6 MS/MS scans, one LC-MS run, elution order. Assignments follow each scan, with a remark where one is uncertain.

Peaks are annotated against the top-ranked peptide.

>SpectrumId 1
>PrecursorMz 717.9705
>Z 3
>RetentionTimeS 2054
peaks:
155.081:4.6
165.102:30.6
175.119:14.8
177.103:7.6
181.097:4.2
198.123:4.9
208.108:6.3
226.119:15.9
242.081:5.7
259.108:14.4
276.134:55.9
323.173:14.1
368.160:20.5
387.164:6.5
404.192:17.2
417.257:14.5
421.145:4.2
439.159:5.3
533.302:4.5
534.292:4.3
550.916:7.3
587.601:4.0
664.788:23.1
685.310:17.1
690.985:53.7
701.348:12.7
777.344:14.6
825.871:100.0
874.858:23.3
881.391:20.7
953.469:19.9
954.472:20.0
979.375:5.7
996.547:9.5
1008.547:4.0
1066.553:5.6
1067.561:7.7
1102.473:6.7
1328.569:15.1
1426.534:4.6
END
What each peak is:
198.123	int. QP-CO
226.119	int. QP
259.108	b2-NH3
276.134	b2
323.173	int. QPP
387.164	b3-NH3
404.192	b3
417.257	y4
664.788	y13-H3PO4^2+
685.310	parent-H3PO4^3+
777.344	y15-H3PO4^2+
825.871	y16-H3PO4^2+
874.858	y16^2+
1102.473	y11-H3PO4
1328.569	y13-H3PO4
1426.534	y13
Proposed peptide: FQQPPQPEGEEDAS(ph)DGGRK
Confidence: 80%

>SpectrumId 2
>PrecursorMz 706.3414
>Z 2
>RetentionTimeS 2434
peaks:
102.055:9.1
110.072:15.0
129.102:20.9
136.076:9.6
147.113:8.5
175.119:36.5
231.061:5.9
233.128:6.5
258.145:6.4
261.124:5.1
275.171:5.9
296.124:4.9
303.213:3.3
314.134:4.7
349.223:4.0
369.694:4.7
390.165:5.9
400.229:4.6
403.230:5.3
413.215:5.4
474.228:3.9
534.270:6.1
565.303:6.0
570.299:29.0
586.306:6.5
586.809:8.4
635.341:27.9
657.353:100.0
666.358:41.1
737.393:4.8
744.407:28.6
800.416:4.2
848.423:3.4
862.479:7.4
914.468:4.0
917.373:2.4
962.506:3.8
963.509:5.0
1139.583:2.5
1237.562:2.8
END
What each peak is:
175.119	y1
400.229	b4
403.230	y3
534.270	y4
570.299	b6-H3PO4
657.353	parent-H3PO4^2+
744.407	y6
914.468	y8-H3PO4
1139.583	b11-H3PO4
1237.562	b11
Proposed peptide: VSGRTS(ph)PLMLDR
Confidence: 80%
Not ruled out: VSGRT(ph)SPLMLDR, 5%
The site of the modification is ambiguous.
Organism: Mus musculus

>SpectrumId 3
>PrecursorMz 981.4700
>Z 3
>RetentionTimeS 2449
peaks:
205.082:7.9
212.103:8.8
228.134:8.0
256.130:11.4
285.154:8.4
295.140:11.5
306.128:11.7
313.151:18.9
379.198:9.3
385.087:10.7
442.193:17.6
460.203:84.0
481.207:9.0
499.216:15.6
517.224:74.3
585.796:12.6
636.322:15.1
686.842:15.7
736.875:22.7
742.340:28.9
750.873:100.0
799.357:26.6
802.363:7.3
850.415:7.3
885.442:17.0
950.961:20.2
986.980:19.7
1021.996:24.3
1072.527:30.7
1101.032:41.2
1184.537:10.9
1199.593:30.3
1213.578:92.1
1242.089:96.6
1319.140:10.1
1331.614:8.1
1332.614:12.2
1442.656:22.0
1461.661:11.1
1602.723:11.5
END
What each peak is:
205.082	y2
212.103	int. GPG
256.130	int. TGP
306.128	y3
313.151	int. GPGT
442.193	y5-H2O
460.203	y5
499.216	y6-H2O
517.224	y6
585.796	b11^2+
636.322	b12^2+
686.842	b13^2+
742.340	y8
750.873	b14^2+
799.357	y9
885.442	b17^2+
950.961	b18^2+
1021.996	b20^2+
1072.527	b21^2+
1101.032	b22^2+
1213.578	b24^2+
1242.089	b25^2+
1319.140	b27^2+
1442.656	y16
Proposed peptide: R(me)SRVEEP(ox)GGTATTQPTAMAATGPQGPGTGE
Confidence: 40%

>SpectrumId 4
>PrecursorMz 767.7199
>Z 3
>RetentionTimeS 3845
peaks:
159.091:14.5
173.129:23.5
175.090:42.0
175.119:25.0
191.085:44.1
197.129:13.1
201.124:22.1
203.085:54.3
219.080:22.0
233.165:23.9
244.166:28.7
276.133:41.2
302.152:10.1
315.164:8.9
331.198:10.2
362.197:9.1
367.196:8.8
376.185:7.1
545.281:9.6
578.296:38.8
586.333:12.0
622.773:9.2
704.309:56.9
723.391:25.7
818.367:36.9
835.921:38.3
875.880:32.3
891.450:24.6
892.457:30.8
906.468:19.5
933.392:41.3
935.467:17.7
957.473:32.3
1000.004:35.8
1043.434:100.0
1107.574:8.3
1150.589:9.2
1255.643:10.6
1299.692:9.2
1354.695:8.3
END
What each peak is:
175.090	a2
203.085	b2
244.166	y2
302.152	b3
315.164	int. VSQ
331.198	y3
835.921	y16^2+
892.457	y17^2+
935.467	y9
1000.004	y19^2+
1150.589	y11
1354.695	y13
Proposed peptide: AMVSQISTQGFKSPFSMAASPK as its M+1 isotope
Confidence: 90%
Share of listed intensity explained: 29%
Cleavages seen: 9 of 21
Organism: Mus musculus

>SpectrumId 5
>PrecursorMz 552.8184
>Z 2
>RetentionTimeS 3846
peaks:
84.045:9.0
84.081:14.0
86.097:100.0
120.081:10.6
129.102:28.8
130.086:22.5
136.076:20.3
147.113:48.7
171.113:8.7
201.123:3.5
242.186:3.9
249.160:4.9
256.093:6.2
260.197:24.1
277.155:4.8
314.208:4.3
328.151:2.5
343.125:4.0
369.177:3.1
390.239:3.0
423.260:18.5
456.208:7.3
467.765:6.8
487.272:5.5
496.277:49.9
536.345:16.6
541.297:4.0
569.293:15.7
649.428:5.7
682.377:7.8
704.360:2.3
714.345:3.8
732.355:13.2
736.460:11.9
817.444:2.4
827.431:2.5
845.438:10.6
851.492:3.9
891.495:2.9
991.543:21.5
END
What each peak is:
84.081	imm K-NH3
86.097	imm L/I
129.102	y1-H2O
130.086	y1-NH3
136.076	imm Y
147.113	y1
171.113	b2
201.123	int. SI
242.186	y2-H2O
249.160	int. LY-CO
256.093	int. GT(-h2o)D
260.197	y2
277.155	int. LY
314.208	int. SIL
343.125	int. GT(-h2o)DS
369.177	b4
390.239	int. ILY
423.260	y3
456.208	b5
467.765	y8^2+
487.272	y9-H2O^2+
496.277	y9^2+
536.345	y4
541.297	a6
569.293	b6
649.428	y5
682.377	b7
736.460	y6
817.444	a8
827.431	b8-H2O
845.438	b8
851.492	y7
991.543	y9
Proposed peptide: LGT(-h2o)DSILYLK
Confidence: 80%
Not ruled out: LGTD(-h2o)SILYLK, 10%
The site of the modification is ambiguous.
Organism: Mus musculus

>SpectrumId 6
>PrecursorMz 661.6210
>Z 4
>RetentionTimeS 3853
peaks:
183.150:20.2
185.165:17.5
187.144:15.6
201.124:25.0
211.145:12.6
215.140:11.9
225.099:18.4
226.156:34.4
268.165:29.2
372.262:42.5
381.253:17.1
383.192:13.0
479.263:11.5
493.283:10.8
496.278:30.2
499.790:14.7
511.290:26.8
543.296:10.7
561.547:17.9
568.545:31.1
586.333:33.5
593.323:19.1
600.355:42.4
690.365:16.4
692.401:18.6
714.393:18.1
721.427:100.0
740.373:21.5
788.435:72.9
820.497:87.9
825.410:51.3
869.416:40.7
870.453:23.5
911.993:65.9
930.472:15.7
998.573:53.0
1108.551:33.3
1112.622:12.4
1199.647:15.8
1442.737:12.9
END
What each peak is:
183.150	int. PL-CO
201.124	int. LS
211.145	int. PL
226.156	b2
268.165	int. PGL
372.262	y3
381.253	int. PGLL
383.192	int. PPST
493.283	b5-H2O
496.278	int. PSTPL
499.790	y9^2+
511.290	b5
600.355	y5
721.427	b7
788.435	y7
820.497	b8
911.993	y17^2+
998.573	y9
1112.622	y10
1199.647	y11
1442.737	y13
Proposed peptide: KPPSTPLVPGLLDQSNPLSTPMPKK as its M+1 isotope
Confidence: 90%
Share of listed intensity explained: 63%
Cleavages seen: 11 of 24

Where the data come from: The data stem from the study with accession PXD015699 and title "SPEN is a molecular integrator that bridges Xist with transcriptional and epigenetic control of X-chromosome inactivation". Species: Mus musculus. Conditions of this sample: material: nuclear extract; extract: GFP-trap immunoprecipitate. The peptides result from digestion with trypsin. Instrument and fragmentation method: Q Exactive HF-X, HCD.